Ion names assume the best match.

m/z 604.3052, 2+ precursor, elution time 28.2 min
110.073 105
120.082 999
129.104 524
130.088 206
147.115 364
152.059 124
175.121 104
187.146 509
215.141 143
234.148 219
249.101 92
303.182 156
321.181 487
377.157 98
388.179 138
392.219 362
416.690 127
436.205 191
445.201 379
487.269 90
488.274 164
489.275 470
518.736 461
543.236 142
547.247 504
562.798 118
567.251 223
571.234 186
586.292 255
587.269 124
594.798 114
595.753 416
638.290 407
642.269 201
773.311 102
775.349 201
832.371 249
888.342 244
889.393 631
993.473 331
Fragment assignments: none
Interpretation: no reliable match
Precursor neutral mass: 1206.596 Da

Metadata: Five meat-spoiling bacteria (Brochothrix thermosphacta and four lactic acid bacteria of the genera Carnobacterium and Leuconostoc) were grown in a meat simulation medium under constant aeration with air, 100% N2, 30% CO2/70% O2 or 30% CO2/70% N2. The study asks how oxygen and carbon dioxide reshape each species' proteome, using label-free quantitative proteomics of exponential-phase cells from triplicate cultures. Recorded for this sample: material: bacterial cells; medium: meat simulation medium; time: exponential growth phase. The digest was prepared with trypsin. MS/MS on Q Exactive HF-X, fragmentation by HCD.